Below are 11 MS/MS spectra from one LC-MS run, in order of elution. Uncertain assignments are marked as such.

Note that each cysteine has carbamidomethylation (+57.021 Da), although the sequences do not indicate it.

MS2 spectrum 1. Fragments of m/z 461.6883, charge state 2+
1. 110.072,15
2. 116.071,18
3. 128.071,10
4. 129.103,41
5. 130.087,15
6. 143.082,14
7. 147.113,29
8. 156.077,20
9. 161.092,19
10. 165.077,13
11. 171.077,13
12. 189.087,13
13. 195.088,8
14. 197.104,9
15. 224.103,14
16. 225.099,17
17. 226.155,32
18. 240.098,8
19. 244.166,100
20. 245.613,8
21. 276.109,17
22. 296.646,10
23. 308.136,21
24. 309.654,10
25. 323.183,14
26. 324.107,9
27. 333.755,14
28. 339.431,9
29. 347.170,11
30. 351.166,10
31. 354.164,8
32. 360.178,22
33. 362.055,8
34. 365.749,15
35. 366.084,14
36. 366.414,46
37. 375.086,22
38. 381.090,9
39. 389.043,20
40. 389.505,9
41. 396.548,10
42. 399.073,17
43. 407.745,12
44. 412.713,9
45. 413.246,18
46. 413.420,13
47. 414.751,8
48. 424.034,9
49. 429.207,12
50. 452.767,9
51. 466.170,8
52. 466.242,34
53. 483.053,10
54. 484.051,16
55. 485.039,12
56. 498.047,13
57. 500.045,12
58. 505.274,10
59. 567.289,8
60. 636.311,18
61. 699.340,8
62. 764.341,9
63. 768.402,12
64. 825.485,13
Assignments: none made
Peptide call: unknown

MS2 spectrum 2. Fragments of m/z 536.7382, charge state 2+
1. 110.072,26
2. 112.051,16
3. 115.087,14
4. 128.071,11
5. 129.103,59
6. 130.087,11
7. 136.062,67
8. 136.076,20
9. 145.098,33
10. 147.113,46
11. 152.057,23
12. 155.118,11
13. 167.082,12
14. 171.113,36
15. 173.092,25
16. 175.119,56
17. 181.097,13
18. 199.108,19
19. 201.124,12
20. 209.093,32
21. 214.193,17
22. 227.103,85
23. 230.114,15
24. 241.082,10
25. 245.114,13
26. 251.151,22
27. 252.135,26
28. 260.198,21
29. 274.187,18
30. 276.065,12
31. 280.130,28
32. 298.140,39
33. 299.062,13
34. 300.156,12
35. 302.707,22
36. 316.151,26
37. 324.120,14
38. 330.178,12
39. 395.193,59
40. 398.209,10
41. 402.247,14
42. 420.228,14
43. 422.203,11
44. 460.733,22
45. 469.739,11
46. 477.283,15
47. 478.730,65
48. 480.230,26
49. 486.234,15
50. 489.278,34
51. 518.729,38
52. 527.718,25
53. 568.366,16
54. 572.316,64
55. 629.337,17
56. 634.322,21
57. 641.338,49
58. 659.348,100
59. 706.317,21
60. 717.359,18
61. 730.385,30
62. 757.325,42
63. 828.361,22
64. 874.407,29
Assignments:
175.119: y1+ +R
274.187: y2+ +V
402.247: y3+ +Q
489.278: y4+ +S
757.325: y6+ +ST(ph)
828.361: y7+ +A
245.114: b2+ +(ac)-TT
316.151: b3+ +A
572.316: y5-H3PO4+
659.348: y6-H3PO4+
330.178: y6-H3PO4++
730.385: y7-H3PO4+
227.103: b2-H2O+
298.140: b3-H2O+
Peptide call: (ac)-TTAST(ph)SQVR
Probability correct: 85%
Not ruled out: (ac)-TTASTS(ph)QVR (10%)
The peaks do not settle the modification site.
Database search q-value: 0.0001

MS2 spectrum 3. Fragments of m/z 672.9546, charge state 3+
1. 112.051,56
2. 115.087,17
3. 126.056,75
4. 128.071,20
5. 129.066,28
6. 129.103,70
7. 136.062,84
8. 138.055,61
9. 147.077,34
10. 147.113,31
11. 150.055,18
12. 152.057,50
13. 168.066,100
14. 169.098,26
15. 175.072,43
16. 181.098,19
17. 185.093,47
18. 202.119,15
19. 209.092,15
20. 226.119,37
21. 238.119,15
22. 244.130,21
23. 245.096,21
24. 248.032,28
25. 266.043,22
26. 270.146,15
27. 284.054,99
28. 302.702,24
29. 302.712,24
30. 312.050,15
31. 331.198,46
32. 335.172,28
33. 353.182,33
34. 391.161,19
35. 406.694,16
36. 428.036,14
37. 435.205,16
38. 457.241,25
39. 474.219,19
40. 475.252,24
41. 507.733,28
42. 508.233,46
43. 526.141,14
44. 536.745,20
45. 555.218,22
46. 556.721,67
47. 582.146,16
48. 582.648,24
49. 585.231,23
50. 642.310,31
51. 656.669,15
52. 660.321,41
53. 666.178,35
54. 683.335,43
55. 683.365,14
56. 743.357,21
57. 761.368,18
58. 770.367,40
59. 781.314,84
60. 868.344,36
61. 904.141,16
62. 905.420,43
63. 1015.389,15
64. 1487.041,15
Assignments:
147.113: y1+ +K
331.198: y3+ +PS
555.218: y5+ +GS(ph)
781.314: y7+ +PE
391.161: y7++
868.344: y8+ +S
1015.389: y9+ +M(ox)
556.721: y10++ +P
585.231: y11++ +G
244.130: b2+ +DK
474.219: b4+ +TE
660.321: b6+ +SV
761.368: b7+ +T
905.420: b9+ +SG
129.103: y1-H2O+
457.241: y5-H3PO4+
683.335: y7-H3PO4+
770.367: y8-H3PO4+
507.733: y10-H3PO4++
226.119: b2-H2O+
642.310: b6-H2O+
743.357: b7-H2O+
Peptide call: DKTESVTSGPM(ox)SPEGS(ph)PSK
Probability correct: 98%
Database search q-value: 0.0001

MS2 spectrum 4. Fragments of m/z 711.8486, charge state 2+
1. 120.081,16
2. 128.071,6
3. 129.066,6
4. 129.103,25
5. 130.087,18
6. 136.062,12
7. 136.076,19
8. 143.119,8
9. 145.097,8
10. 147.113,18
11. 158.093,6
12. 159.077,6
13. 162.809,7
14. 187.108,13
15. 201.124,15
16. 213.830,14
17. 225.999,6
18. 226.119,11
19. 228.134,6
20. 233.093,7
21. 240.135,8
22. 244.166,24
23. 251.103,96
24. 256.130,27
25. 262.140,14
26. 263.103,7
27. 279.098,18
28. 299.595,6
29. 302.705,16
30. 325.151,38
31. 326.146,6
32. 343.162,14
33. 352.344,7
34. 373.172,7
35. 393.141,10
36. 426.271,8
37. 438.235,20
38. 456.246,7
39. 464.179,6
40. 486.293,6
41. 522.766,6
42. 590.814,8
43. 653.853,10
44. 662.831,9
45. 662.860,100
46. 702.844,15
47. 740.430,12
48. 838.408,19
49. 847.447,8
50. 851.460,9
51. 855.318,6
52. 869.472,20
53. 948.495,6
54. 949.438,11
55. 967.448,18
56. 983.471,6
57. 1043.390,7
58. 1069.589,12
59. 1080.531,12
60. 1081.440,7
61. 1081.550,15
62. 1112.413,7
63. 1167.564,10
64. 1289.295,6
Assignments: none made
Peptide call: unknown

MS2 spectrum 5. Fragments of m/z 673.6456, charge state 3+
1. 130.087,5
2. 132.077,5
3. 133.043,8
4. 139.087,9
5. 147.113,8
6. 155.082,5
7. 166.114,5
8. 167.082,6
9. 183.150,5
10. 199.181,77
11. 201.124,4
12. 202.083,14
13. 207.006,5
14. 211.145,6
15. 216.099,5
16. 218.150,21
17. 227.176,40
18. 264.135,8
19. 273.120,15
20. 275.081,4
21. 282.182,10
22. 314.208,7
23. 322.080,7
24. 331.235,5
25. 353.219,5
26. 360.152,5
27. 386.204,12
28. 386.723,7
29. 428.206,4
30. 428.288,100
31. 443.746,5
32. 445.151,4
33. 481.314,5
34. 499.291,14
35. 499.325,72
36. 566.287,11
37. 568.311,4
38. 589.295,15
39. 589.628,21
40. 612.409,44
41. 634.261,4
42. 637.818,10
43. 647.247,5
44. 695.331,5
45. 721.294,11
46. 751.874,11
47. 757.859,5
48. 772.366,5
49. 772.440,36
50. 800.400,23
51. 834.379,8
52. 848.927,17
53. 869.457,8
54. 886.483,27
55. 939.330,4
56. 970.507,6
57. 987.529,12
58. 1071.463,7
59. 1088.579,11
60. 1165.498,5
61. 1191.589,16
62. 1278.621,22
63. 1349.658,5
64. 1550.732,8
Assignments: none made
Peptide call: no reliable match

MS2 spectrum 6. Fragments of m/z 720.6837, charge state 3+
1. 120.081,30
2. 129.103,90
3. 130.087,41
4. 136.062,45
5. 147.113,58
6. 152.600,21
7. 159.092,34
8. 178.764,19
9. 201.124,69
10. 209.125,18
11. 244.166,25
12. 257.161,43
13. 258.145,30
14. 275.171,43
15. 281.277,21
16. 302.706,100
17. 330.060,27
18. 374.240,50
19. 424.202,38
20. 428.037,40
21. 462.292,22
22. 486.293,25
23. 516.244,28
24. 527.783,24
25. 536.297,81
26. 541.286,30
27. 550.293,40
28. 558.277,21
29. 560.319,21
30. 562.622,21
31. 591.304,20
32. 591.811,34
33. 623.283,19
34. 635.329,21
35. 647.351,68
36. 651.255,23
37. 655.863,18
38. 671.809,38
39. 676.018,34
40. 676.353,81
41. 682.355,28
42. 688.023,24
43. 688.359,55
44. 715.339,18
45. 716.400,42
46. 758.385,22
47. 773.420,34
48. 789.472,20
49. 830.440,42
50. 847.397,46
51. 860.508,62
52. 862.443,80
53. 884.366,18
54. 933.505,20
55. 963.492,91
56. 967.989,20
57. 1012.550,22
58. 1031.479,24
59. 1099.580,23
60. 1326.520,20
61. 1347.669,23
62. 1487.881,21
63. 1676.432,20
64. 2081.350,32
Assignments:
147.113: y1+ +K
275.171: y2+ +Q
374.240: y3+ +V
560.319: y4+ +W
647.351: y5+ +S
862.443: y7+ +SQ
963.492: y8+ +T
716.400: b6+
773.420: b7+ +G
830.440: b8+ +G
129.103: y1-H2O+
130.087: y1-NH3+
257.161: y2-H2O+
258.145: y2-NH3+
758.385: y6-NH3+
1012.550: b10-H3PO4+
1099.580: b11-H3PO4+
550.293: b11-H3PO4++
688.023: prec-H3PO4+++
120.081: imm(F)
159.092: imm(W)
688.359: prec-H3PO4+++ isotope
Peptide call: KPTEFIGGVT(ph)STSQSWVQK
Probability correct: 75%
Not ruled out: KPTEFIGGVTS(ph)TSQSWVQK (25%)
The peaks do not settle the modification site.

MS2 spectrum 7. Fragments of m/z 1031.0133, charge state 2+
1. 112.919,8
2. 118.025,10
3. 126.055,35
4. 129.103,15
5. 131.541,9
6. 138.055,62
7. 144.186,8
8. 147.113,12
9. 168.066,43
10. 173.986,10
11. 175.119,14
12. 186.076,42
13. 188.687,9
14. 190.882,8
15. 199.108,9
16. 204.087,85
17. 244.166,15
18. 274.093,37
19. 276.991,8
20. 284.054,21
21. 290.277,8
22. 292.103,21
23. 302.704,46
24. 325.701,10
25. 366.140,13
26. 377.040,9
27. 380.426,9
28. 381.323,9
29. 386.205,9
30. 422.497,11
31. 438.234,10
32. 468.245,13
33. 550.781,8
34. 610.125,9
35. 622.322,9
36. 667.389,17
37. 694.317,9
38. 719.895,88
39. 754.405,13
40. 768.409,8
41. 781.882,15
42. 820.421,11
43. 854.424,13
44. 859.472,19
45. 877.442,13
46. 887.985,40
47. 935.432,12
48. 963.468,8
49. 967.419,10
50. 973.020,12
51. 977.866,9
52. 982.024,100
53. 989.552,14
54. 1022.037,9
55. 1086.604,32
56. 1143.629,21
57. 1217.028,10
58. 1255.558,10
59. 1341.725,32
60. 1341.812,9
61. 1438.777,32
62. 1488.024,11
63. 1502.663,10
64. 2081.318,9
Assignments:
175.119: y1+ +R
667.389: y7+
989.552: y11+
1086.604: y12+ +P
1143.629: y13+ +G
1341.725: y15+ +PT
1438.777: y16+ +P
719.895: y16++
754.405: y17-H3PO4++
859.472: y19-H3PO4++
887.985: y20-H3PO4++
438.234: b5-H2O+
622.322: b7-H3PO4+
820.421: b9-H3PO4+
877.442: b10-H3PO4+
982.024: prec-H3PO4++
Peptide call: TSGPLS(ph)PPTGPPGPAPAGPAVR
Probability correct: 90%

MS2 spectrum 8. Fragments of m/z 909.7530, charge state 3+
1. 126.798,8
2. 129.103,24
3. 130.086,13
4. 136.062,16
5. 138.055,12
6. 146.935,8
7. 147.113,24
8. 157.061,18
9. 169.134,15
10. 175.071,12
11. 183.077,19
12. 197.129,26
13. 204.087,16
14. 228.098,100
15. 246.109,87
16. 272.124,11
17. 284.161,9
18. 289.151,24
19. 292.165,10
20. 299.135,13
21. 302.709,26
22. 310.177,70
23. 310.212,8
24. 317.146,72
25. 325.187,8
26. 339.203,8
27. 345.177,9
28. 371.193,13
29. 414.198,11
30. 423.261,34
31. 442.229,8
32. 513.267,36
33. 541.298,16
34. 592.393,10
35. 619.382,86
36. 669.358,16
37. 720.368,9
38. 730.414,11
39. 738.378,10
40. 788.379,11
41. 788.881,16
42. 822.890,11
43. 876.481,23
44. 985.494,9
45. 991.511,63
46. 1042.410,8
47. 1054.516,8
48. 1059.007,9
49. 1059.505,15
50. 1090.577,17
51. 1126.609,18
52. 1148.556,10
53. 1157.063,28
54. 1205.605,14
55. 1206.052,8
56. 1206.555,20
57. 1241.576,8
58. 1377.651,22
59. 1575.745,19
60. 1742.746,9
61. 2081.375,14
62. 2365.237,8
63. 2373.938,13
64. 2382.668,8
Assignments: none made
Peptide call: no confident match

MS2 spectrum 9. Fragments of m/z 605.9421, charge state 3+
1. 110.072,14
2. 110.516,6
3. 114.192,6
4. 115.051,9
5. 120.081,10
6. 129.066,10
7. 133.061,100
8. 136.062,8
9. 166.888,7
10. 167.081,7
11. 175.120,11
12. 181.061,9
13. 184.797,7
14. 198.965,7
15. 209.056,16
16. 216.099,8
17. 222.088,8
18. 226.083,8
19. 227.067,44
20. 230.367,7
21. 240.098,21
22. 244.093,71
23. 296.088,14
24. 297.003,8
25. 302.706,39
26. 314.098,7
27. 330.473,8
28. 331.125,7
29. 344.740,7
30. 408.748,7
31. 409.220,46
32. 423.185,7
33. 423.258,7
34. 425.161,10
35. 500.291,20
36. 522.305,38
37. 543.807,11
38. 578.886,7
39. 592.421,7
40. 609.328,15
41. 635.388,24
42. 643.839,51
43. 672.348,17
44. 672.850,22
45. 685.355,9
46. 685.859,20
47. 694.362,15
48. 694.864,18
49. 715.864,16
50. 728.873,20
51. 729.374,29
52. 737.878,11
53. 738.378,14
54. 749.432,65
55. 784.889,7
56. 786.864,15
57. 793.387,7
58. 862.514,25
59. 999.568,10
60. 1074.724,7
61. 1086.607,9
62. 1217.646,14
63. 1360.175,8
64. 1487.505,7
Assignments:
175.120: y1+ +R
409.220: y3+ +FS
522.305: y4+ +L
635.388: y5+ +L
749.432: y6+ +N
862.514: y7+ +I
999.568: y8+ +H
500.291: y8++
1086.607: y9+ +S
543.807: y9++
1217.646: y10+ +M
609.328: y10++
786.864: y13++ +STS(ph)
244.093: b2+ +DQ
331.125: b3+ +S
643.839: y11-H3PO4++
694.362: y12-H3PO4++
737.878: y13-H3PO4++
226.083: b2-H2O+
227.067: b2-NH3+
314.098: b3-NH3+
216.099: a2+
110.072: imm(H)
120.081: imm(F)
694.864: y12-H3PO4++ isotope
738.378: y13-H3PO4++ isotope
Peptide call: DQSTS(ph)MSHINLLFSR
Probability correct: 95%

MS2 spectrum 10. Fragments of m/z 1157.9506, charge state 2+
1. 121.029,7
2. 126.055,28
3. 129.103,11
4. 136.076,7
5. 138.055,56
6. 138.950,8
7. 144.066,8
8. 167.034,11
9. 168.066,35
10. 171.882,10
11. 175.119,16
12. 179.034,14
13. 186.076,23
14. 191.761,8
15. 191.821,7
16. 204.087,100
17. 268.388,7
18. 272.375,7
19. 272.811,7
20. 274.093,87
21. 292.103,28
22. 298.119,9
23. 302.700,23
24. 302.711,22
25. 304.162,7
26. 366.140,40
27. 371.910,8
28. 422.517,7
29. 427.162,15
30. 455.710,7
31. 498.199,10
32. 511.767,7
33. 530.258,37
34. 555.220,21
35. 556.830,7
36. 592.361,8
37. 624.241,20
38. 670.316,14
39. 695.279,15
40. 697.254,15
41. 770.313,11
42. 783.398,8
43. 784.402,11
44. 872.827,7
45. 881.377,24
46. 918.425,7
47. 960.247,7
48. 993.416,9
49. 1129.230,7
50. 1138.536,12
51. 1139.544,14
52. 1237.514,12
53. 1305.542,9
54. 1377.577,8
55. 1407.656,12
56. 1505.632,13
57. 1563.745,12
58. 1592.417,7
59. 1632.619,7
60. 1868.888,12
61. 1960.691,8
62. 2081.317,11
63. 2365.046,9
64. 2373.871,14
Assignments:
175.119: y1+ +R
304.162: y2+ +E
530.258: y4+ +PE
697.254: y5+ +S(ph)
881.377: y7+ +LA
298.119: b2+ +(pyro)-QW
427.162: b3+ +E
498.199: b4+ +A
555.220: b5+ +G
770.313: b8+ +SAG
670.316: y6-H3PO4+
783.398: y7-H3PO4+
1138.536: y10-H3PO4+
1305.542: y11-H3PO4+
624.241: b6-H2O+
695.279: b7-H2O+
1139.544: y10-H3PO4+ isotope
Peptide call: (pyro)-QWEAGSAGAAS(ph)PEELAS(ph)PEER
Probability correct: 98%
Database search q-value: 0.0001

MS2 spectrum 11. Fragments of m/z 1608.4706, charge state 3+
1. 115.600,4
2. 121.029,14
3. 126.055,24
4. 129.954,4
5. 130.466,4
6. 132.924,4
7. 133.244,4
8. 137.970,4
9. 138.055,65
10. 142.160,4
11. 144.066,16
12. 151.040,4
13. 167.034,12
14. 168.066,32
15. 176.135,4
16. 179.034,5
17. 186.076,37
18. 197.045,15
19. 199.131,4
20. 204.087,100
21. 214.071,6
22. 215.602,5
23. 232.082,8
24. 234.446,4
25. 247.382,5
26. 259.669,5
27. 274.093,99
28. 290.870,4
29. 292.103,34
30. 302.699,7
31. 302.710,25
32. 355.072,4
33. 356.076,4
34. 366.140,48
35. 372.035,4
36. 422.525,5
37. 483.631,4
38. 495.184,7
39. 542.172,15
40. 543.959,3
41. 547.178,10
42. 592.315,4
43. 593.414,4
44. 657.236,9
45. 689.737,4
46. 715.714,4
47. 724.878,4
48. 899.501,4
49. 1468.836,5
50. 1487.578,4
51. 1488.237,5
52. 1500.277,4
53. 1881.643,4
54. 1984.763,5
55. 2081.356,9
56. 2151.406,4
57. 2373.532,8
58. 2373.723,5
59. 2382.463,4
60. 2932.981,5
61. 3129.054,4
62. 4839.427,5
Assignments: none made
Peptide call: no confident match

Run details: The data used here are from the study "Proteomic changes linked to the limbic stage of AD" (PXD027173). Organism of origin: Homo sapiens. Sample details: material: brain tissue, hippocampal formation; clinical group: Alzheimer's disease (Braak stage III-IV); extract: Fe(III)-IMAC phosphopeptide enrichment. The protein sample was treated with trypsin for digestion. Fragmentation: HCD; instrument: Q Exactive HF.